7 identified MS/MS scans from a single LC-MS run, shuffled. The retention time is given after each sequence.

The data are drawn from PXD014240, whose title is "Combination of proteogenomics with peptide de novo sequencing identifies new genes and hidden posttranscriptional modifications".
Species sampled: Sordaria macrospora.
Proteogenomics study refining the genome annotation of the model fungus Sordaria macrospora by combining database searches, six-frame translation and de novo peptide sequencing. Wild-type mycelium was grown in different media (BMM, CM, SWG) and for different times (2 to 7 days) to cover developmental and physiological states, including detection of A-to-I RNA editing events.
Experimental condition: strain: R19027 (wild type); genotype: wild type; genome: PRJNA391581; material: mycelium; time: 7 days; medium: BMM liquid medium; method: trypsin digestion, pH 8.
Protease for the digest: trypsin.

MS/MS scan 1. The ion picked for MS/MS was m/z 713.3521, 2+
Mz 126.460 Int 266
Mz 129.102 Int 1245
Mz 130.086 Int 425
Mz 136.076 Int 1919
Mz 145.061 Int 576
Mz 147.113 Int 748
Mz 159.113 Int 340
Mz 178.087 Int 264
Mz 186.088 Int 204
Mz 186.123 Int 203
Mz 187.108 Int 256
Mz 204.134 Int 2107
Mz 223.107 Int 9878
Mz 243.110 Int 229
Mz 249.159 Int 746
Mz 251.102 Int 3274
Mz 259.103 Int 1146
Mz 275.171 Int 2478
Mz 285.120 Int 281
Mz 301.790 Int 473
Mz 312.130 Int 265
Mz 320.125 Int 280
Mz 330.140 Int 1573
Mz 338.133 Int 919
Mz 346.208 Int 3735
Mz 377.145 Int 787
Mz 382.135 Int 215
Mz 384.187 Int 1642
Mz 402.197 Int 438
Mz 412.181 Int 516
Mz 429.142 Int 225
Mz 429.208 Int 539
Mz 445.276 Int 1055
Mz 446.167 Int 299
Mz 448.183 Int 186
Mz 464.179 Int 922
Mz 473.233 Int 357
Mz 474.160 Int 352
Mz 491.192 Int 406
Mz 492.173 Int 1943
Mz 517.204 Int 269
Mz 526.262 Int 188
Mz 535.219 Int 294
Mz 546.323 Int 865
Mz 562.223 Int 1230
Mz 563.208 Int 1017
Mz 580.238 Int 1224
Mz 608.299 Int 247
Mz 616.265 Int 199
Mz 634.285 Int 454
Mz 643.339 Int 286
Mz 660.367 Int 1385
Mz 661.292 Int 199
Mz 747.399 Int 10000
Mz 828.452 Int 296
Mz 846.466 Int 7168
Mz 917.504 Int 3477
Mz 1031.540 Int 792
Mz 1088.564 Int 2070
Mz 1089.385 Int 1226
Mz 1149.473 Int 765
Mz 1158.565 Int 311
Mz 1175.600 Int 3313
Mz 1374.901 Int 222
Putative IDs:
  SYSGNAVSNTVAAGK (confidence 0.99)
Matched peaks:
y1-H2O 129.102
y1-NH3 130.086
Y immonium 136.076
internal SG 145.061
y1 147.113
internal NA 186.088
y2-H2O 186.123
y2-NH3 187.108
y2 204.134
a2 223.107
internal GNA 243.110
b2 251.102
internal SGN 259.103
y3 275.171
b3-H2O 320.125
internal SGNA 330.140
b3 338.133
y4 346.208
b4-H2O 377.145
internal VSNT 402.197
y5 445.276
b5-H2O 491.192
b5-NH3 492.173
y6 546.323
b6-H2O 562.223
b6-NH3 563.208
b6 580.238
y7-NH3 643.339
y7 660.367
b7-H2O 661.292
y8 747.399
y9-H2O 828.452
y9 846.466
y10 917.504
y11 1031.540
y12 1088.564
y13-NH3 1158.565
y13 1175.600
Elution time: 18.8 minutes

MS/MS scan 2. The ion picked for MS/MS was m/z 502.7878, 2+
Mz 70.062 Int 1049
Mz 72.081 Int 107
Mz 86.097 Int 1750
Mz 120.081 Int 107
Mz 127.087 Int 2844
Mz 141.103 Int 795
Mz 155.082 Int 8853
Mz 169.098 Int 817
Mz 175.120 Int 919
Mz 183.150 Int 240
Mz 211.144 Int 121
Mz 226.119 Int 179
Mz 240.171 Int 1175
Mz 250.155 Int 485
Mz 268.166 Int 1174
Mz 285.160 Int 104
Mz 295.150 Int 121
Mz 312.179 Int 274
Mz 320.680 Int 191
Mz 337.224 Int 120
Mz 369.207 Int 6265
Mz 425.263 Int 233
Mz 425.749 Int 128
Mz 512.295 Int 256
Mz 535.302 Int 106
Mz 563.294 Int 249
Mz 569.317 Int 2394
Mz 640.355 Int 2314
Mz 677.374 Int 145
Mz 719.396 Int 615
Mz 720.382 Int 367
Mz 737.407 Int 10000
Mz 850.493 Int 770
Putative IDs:
  GPLPAGSLHR (confidence 0.99)
Matched peaks:
L/I immonium 86.097
a2 127.087
internal PA-CO 141.103
b2 155.082
internal PA 169.098
y1 175.120
internal PL-CO 183.150
internal PL 211.144
internal PAG 226.119
a3 240.171
b3-H2O 250.155
b3 268.166
y5^2 285.160
y2-NH3 295.150
y2 312.179
y6^2 320.680
y7^2 369.207
y3 425.263
y8^2 425.749
y4 512.295
internal PAGSLH 563.294
y5 569.317
y6 640.355
y7-H2O 719.396
y7-NH3 720.382
y7 737.407
y8 850.493
Elution time: 35.7 minutes

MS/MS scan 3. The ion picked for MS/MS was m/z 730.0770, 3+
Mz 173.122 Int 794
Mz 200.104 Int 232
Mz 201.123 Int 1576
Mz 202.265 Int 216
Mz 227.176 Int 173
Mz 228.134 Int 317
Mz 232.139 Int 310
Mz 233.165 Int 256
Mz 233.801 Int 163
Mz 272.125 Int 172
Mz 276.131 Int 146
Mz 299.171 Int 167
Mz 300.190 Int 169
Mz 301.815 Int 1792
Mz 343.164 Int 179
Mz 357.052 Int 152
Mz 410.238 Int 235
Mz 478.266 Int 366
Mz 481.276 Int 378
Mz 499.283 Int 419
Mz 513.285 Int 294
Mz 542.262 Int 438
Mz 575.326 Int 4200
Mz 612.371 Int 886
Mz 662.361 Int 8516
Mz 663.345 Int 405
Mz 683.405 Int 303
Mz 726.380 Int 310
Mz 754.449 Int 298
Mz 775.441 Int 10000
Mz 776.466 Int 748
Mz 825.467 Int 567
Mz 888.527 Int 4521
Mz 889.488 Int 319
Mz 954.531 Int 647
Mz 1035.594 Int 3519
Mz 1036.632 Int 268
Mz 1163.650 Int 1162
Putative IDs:
  SLVQAIAAAEAGAFLISPFVGR (confidence 0.99)
Matched peaks:
internal QA 200.104
b2 201.123
internal LI 227.176
internal VQ 228.134
y2 232.139
internal AAE 272.125
internal GAF 276.131
internal VQA 299.171
b3 300.190
b4-H2O 410.238
b5-H2O 481.276
b5 499.283
y5 575.326
b6 612.371
y6 662.361
b7 683.405
b8 754.449
y7 775.441
y8 888.527
b10 954.531
y9 1035.594
y11 1163.650
Elution time: 122.5 minutes

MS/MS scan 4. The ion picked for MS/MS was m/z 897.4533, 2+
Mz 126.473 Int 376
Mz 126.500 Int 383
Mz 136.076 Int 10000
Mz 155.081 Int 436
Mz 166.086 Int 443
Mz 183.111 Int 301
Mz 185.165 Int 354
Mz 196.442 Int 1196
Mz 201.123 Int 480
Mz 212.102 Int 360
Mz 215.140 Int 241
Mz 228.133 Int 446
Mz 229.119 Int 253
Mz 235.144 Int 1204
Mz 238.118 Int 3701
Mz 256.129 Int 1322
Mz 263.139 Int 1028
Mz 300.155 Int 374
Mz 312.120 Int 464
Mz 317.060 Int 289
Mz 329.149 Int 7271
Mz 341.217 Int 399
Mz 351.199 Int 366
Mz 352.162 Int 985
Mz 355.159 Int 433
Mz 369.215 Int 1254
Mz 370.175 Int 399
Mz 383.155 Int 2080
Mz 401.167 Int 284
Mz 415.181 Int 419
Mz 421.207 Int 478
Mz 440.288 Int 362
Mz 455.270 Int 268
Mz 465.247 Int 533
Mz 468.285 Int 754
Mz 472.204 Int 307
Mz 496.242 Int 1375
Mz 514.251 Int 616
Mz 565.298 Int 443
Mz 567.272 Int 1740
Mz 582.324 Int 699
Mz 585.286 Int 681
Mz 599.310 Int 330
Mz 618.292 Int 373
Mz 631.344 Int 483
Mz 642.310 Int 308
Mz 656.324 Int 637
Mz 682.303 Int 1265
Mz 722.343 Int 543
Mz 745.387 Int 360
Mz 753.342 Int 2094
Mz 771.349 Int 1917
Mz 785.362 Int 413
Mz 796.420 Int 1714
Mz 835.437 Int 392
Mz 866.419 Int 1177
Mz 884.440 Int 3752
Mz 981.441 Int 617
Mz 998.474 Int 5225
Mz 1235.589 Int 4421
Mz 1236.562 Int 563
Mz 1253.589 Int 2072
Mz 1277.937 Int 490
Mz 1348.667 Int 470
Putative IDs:
  EVGDLADAINPGTLVYF (confidence 0.99)
Matched peaks:
Y immonium 136.076
internal PG 155.081
y1 166.086
a2 201.123
internal NP 212.102
internal TL 215.140
internal IN 228.133
b2 229.119
internal VY-CO 235.144
internal PGT-H2O 238.118
internal PGT 256.129
internal VY 263.139
internal DLA 300.155
y2 329.149
internal PGTL 369.215
b4-H2O 383.155
b4 401.167
internal DLAD 415.181
b5-H2O 496.242
b5 514.251
b6-H2O 567.272
b6 585.286
internal PGTLVY 631.344
b7-H2O 682.303
b8-H2O 753.342
b8 771.349
y7 796.420
b9-H2O 866.419
b9 884.440
b10-NH3 981.441
b10 998.474
b13-H2O 1235.589
b13-NH3 1236.562
b13 1253.589
b14-H2O 1348.667
Elution time: 115.8 minutes

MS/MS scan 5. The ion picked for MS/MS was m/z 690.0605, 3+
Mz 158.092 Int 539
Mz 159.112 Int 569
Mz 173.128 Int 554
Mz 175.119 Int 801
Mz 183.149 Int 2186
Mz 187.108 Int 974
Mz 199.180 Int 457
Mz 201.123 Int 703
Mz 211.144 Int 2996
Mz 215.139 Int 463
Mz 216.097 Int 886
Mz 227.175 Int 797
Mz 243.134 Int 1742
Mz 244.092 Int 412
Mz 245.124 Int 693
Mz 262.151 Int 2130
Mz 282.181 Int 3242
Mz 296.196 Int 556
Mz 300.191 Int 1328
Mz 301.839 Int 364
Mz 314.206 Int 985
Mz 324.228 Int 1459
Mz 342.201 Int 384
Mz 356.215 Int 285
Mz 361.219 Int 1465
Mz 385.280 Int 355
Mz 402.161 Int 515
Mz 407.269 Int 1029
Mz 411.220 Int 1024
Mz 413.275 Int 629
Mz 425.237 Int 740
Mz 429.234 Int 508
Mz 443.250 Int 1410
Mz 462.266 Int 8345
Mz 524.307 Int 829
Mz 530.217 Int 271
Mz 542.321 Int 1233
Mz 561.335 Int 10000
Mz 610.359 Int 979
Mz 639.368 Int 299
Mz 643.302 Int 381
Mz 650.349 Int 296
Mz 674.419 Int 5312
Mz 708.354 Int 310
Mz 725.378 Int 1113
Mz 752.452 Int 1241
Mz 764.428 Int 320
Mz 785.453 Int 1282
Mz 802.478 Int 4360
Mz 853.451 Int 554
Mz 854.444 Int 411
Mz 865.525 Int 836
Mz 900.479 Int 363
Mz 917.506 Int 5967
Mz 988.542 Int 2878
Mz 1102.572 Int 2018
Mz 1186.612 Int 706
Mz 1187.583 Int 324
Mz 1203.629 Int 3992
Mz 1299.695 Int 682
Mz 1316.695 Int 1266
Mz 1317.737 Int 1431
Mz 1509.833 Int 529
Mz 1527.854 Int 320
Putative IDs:
  VSILEPIITNADQLVTVSR (confidence 0.99)
Matched peaks:
y1-NH3 158.092
a2 159.112
internal SI-CO 173.128
y1 175.119
internal PI-CO 183.149
b2 187.108
internal IL-CO 199.180
internal SI 201.123
internal PI 211.144
internal IT 215.139
internal TN 216.097
internal IL 227.175
internal LE 243.134
internal DQ 244.092
y2-NH3 245.124
y2 262.151
b3-H2O 282.181
internal SIL-H2O 296.196
b3 300.191
internal SIL 314.206
internal PII 324.228
internal ILE 356.215
y3 361.219
a4 385.280
internal TNAD 402.161
b4 413.275
internal SILE 443.250
y4 462.266
b5-H2O 524.307
b5 542.321
y5 561.335
internal PIITNA 610.359
b6 639.368
y12-NH3^2 650.349
y6 674.419
b7 752.452
y7-NH3 785.453
y7 802.478
y8-NH3 900.479
y8 917.506
y9 988.542
y11-NH3 1186.612
y11 1203.629
y12-NH3 1299.695
y14-NH3 1509.833
Elution time: 91.7 minutes

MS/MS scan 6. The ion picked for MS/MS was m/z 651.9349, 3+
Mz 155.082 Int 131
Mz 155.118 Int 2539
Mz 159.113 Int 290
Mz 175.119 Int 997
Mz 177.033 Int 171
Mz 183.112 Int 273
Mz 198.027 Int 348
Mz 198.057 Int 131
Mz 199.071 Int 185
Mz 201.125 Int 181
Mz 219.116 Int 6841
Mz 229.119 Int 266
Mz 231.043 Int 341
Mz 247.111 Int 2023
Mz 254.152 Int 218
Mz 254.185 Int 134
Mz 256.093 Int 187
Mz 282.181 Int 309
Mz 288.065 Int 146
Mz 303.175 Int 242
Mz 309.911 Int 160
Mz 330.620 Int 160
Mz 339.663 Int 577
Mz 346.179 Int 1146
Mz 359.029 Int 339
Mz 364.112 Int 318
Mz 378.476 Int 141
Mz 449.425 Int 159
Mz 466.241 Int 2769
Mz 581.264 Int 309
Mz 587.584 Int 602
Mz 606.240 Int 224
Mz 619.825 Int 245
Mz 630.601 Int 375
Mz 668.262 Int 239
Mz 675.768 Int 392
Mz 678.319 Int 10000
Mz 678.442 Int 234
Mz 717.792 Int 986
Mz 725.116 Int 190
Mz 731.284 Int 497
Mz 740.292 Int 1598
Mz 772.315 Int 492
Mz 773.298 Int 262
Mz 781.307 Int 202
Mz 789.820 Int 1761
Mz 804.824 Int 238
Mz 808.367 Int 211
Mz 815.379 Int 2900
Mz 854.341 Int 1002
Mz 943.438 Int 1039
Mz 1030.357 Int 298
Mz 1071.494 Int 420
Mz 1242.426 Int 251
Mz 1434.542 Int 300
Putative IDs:
  M[Oxidation]VVEC[Glutathione]QQHPDYQR (confidence 0.90)
Matched peaks:
y1 175.119
b2-CH4SO 183.112
internal VE-CO 201.125
a2 219.116
internal VE 229.119
b2 247.111
b3-CH4SO 282.181
y2 303.175
y5^2 339.663
b3 346.179
y3 466.241
y4 581.264
p-CH4SO^3 630.601
y5 678.319
y9-H2O^2 731.284
y9^2 740.292
y6 815.379
y11^2 854.341
y7 943.438
y8 1071.494
Elution time: 12.4 minutes

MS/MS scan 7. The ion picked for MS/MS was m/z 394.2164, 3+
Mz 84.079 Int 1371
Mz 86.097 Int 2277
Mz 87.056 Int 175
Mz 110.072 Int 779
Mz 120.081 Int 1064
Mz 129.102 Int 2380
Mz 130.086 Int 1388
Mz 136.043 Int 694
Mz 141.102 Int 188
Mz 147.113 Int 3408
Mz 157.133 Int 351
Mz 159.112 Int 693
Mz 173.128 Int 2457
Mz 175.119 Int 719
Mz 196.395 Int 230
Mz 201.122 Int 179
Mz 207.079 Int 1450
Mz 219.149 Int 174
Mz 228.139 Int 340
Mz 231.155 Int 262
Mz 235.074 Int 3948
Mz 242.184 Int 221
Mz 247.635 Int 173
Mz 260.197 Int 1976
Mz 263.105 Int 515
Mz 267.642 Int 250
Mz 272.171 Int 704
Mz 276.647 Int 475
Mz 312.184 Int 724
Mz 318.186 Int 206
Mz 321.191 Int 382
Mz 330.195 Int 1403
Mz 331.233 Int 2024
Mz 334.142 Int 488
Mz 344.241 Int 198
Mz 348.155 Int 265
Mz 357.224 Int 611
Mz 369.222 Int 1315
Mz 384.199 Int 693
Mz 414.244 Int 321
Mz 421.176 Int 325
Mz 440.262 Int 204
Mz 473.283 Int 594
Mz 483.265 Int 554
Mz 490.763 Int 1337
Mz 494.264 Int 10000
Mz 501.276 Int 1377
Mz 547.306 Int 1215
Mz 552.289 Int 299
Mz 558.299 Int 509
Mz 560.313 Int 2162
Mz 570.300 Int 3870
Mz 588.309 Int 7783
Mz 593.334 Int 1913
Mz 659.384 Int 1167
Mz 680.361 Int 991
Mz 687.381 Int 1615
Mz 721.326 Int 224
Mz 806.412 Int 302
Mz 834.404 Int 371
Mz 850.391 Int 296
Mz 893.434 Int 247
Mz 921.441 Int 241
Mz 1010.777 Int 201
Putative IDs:
  SLRGSSVM[Dioxidation]ALK (confidence 0.90)
Matched peaks:
L/I immonium 86.097
y1-H2O 129.102
y1-NH3 130.086
y1 147.113
a2 173.128
b2 201.122
internal M[Dioxidation]A-CO 207.079
internal M[Dioxidation]A 235.074
y2-H2O 242.184
y4^2 247.635
y2 260.197
internal VM[Dioxidation] 263.105
y3 331.233
internal VM[Dioxidation]A 334.142
b3 357.224
y7^2 384.199
b4 414.244
internal SVM[Dioxidation]A 421.176
a5 473.283
b5-H2O 483.265
y9^2 490.763
y4 494.264
b5 501.276
y10^2 547.306
a6 560.313
b6-H2O 570.300
b6 588.309
y5 593.334
a7 659.384
y6 680.361
b7 687.381
y8-H2O 806.412
b9 921.441
Elution time: 10.5 minutes